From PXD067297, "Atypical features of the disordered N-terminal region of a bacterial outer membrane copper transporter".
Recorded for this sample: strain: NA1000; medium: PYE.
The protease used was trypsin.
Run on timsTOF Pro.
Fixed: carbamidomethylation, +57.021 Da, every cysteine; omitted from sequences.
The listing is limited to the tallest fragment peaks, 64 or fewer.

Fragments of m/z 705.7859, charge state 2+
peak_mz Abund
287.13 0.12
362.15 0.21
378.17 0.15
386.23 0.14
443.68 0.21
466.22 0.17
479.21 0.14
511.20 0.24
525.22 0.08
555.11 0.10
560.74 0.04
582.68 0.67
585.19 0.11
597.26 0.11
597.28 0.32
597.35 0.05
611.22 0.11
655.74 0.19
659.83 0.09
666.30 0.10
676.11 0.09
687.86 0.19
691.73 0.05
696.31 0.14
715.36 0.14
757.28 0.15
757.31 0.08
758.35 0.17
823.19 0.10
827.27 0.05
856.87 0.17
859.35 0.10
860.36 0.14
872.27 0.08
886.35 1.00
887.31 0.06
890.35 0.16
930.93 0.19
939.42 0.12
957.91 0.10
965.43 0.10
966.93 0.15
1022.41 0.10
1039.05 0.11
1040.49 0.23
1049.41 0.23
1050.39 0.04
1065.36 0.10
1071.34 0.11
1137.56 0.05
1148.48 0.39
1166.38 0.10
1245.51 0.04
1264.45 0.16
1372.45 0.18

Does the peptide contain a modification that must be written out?
No, none to report.

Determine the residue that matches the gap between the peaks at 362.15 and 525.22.
Gap 163.07: tyrosine (Y), residue mass 163.06.

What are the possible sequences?
1. RYYGGCEYVDE	almost certain, 99%

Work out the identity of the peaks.
m/z 362.15: y3
m/z 378.17: internal-YVD
m/z 443.68: b7^2+
m/z 525.22: y4
m/z 597.28: b5
m/z 757.31: b6
m/z 886.35: b7
m/z 1049.41: b8
m/z 1148.48: b9
m/z 1245.51: b10-H2O

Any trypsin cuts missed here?
1 left uncut: after R1.

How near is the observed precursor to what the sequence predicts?
Against the calculated m/z of 705.7852, the error is +1.0 ppm.

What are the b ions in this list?
b5, b6, b7, b8 and b9.

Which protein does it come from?
Serine hydroxymethyltransferase (glyA, Q9A8J6), residues 70 to 80.